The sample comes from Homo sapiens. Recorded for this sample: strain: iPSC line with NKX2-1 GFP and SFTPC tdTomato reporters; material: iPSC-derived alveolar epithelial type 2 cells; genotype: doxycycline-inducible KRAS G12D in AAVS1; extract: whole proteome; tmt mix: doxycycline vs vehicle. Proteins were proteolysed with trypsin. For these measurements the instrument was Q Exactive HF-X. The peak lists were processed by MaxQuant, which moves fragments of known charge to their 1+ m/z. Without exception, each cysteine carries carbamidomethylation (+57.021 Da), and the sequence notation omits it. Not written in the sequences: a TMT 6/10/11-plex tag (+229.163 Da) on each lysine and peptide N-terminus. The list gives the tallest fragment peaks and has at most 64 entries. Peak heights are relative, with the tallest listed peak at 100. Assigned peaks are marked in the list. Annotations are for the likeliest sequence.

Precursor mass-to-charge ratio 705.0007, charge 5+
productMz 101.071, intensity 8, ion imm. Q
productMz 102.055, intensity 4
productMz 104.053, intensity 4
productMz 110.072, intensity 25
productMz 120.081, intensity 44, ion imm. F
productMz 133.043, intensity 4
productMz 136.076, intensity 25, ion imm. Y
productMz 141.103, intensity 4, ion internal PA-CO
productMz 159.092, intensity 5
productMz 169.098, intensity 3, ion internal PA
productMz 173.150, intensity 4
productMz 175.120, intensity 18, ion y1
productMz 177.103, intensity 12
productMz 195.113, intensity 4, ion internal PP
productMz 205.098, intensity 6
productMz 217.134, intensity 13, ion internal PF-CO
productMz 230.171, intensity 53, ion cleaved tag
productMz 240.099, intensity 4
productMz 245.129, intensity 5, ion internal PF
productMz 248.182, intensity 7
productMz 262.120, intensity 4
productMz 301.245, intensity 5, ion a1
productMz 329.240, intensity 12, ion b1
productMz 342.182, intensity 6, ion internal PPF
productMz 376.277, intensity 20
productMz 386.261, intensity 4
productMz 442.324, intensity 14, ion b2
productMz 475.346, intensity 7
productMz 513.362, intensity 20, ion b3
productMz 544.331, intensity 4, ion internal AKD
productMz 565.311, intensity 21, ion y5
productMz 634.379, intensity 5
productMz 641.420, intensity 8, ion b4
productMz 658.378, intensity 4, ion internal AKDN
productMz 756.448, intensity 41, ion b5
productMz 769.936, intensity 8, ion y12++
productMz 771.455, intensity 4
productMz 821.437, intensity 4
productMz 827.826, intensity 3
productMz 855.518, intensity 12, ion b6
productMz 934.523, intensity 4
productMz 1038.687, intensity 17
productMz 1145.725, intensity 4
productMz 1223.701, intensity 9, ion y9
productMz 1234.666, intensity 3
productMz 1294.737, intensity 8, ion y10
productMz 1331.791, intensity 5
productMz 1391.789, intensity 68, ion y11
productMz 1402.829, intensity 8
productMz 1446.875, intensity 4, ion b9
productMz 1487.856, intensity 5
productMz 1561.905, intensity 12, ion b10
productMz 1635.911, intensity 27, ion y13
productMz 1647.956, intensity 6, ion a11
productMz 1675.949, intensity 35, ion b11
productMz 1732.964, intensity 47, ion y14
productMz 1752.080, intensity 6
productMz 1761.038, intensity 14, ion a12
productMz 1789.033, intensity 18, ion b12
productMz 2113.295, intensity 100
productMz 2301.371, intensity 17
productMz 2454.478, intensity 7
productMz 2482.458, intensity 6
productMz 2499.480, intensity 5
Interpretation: VLAQDVYAKDNLPPFPASVKDGYAVR (near certain, 99%)
Chemical formula: C154[13C]12H261N36[15N]3O44
Monoisotopic mass: 3519.9698 Da
Mass error: -0.8 ppm
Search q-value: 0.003
Observed mass: 3519.967 Da
Order taken from the database: Y7-K9, S18-D21, G22-V25